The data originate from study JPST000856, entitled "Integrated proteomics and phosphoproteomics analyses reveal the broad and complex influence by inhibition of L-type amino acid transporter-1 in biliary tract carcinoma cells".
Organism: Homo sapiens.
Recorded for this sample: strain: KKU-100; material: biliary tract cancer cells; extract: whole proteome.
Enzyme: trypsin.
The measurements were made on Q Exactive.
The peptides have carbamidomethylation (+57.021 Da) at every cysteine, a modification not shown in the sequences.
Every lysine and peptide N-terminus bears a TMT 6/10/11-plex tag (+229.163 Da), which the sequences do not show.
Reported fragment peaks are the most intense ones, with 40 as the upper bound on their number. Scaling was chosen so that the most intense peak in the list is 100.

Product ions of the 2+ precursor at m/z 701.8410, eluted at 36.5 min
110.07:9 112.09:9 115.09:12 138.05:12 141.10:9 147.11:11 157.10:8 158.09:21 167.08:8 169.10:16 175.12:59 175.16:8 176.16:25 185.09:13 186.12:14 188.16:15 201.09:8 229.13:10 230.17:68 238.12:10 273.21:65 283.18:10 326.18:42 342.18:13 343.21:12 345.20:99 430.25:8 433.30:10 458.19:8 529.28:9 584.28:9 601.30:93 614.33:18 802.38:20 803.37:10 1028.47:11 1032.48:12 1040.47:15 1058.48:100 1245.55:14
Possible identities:
* DPSASN(deam)GGGSPAR | 99%
PTMs: deamidation on N6
Monoisotopic mass: 1401.6687 Da
Mass error: -0.9 ppm
Intensity explained: 69%
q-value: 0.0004
Protein: Vinexin (SORBS3, O60504)
Protein's organism: Homo sapiens
Order taken from the database: P2-S3, S5-N6, G7-S10, P11-A12
Peak annotations:
112.09 immonium R-NH3
141.10 internal-PA-CO
157.10 internal-PS-CO
158.09 y1-NH3
167.08 internal-PS-H2O
169.10 internal-PA
175.12 y1
185.09 internal-PS
229.13 y2-NH3
230.17 tag ion
326.18 y3-NH3
343.21 y3
345.20 b1
458.19 internal-PSASN(deam)
529.28 b3
584.28 y7-NH3
601.30 y7
802.38 b6
803.37 y9
1040.47 y12-H2O
1058.48 y12